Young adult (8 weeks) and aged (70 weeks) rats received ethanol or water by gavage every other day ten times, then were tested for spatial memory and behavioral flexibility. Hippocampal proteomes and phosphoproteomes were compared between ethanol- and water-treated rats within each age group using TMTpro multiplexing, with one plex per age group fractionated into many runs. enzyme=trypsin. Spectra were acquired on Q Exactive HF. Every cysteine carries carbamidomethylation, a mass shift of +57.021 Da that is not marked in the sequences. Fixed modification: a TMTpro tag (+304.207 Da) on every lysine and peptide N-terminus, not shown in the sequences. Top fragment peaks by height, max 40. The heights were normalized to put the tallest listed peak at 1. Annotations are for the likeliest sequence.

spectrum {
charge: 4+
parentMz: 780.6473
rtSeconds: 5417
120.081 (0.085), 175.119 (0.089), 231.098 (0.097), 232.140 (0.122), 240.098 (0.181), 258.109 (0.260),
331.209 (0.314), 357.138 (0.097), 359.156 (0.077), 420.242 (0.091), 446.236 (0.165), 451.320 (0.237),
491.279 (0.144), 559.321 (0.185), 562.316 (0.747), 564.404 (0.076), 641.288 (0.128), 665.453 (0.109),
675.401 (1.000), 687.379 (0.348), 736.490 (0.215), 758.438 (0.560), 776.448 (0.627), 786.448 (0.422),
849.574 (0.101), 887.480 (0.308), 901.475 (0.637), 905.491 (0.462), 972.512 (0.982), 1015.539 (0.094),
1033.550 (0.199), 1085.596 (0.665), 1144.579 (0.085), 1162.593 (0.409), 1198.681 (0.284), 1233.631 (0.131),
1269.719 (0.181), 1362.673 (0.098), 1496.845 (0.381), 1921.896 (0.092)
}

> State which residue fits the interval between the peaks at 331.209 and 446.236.
The spacing of 115.027 matches aspartate (D), whose residue mass is 115.027.

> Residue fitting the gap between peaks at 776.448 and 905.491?
The gap amounts to 129.043; the matching residue is glutamate (E) at residue mass 129.043.

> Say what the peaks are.
175.119 y1 +R | 232.140 y2 +G | 331.209 y3 +V | 446.236 y4 +D | 559.321 y5 +L | 687.379 y6 +Q | 786.448 y7 +V | 901.475 y8 +D | 972.512 y9 +A | 1085.596 y10 +L | 1198.681 y11 +L | 1269.719 y12 +A | 420.242 b1 +D | 491.279 b2 +A | 562.316 b3 +A | 675.401 b4 +L | 776.448 b5 +T | 905.491 b6 +E | 1033.550 b7 +Q | 1162.593 b8 +E | 1233.631 b9 +A | 1362.673 b10 +E | 1921.896 b16 | 758.438 b5-H2O | 887.480 b6-H2O | 1015.539 b7-H2O | 1144.579 b8-H2O | 231.098 int(TE) | 240.098 int(EQ-H2O) | 258.109 int(EQ) | 359.156 int(TEQ)

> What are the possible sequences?
1) DAALTEQEAEGSSEQALLADVQLDVGR [confident]